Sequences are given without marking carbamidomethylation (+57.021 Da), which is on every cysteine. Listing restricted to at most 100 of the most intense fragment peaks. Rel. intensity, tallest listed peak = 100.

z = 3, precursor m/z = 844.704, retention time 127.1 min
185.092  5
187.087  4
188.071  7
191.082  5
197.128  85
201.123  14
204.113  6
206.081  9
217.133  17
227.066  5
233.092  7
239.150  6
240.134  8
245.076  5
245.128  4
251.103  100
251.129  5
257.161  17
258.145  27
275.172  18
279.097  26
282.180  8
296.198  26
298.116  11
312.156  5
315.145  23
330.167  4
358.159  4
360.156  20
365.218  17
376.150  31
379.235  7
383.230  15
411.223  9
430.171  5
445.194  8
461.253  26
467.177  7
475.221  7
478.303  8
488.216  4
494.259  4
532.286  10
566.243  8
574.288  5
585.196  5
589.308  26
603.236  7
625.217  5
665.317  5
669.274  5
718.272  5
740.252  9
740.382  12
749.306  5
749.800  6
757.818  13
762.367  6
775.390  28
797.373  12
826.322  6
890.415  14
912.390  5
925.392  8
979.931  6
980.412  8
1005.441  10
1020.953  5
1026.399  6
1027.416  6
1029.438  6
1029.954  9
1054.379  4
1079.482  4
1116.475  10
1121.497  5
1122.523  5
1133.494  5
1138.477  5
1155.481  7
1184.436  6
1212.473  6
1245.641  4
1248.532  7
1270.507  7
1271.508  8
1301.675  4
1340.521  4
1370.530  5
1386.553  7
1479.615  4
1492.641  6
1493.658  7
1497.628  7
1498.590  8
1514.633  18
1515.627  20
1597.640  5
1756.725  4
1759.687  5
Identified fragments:
251.10: a2
257.16: y2-H2O
258.15: y2-NH3
275.17: y2
279.10: b2
296.20: int(PVV)
312.16: int(SIE-H2O)
315.15: int(WGA)
330.17: int(SIE)
358.16: int(IED)
360.16: int(DPF)
376.15: b3
383.23: int(PVVS)
430.17: int(DWGA)
445.19: int(SIED)
461.25: y3
475.22: b4
532.29: y4
574.29: b5
589.31: y5
625.22: int(PFD[Cation:Na]QD)
740.25: int(PFD[Cation:Na]QDD)
749.31: y12-NH3²⁺
757.82: y12²⁺
775.39: y6
890.42: y7
1005.44: y8
1029.44: y17²⁺
1116.48: y9-NH3
1133.49: y9
1270.51: y10
1271.51: y10+i
1514.63: y12
1515.63: y12+i
Ranked matches:
1) DYPVVSIEDPFDQDDWGAWQK with a sodium ion in place of a proton (+21.982 Da) (unlocalised) (confidence 90%)
Protein match: Alpha-enolase (ENO1, P06733)
Measured neutral mass: 2531.090 Da

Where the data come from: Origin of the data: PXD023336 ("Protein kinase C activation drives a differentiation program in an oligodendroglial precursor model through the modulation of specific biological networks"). The sample under study is from Homo sapiens. Sample conditions: strain: MO3.13 oligodendroglial cell line; material: cells; treatment: untreated control; medium: DMEM high glucose with 10% FBS. Enzyme used for proteolysis: trypsin. Precursors were fragmented using HCD; instrument: Q Exactive.